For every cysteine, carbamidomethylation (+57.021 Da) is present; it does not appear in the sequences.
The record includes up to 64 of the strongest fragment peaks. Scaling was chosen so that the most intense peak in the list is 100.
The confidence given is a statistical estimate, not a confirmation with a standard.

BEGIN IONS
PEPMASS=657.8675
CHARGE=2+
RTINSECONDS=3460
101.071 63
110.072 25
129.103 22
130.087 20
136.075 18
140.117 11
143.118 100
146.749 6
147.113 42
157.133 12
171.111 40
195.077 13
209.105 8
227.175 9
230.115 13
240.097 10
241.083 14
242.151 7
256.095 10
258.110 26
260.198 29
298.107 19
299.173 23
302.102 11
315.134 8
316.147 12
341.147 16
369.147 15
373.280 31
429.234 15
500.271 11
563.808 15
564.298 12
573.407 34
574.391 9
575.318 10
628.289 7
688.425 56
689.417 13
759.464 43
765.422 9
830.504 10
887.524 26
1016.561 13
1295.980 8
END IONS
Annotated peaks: {"y1": 147.113, "y2": 260.198, "y3": 373.280, "y5": 573.407, "y6": 688.425, "y7": 759.464, "y8": 830.504, "y9": 887.524, "y10": 1016.561, "b2": 171.111, "b3": 299.173, "y1-H2O": 129.103, "y1-NH3": 130.087, "y10-NH3²⁺": 500.271, "y11-H2O²⁺": 563.808, "y11-NH3²⁺": 564.298, "a2": 143.118, "internal-IL": 227.175, "internal-QE-CO": 230.115, "internal-QE-H2O": 240.097, "internal-IQ": 242.151, "internal-QE": 258.110, "internal-QEG": 315.134, "internal-N(deam)SIL": 429.234, "imm Q": 101.071}
Sequences that fit:
1. GIQEGAAN(deam)SILIK | probable, 95%
PTMs: deamidation on N8; Formula: C57H99N15O20; Monoisotopic mass: 1313.7191 Da; Error: +1.0 ppm; Intensity explained: 73%; Cleavages seen: 10 of 12; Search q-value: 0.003; Residues whose order the peaks leave open: G1-I2, S9-I10

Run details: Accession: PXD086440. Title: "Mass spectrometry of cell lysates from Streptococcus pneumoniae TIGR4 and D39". Species listed for the study: Streptococcus pneumoniae TIGR4 and Streptococcus pneumoniae D39. The protease here was trypsin. The measurements were made on Q Exactive HF.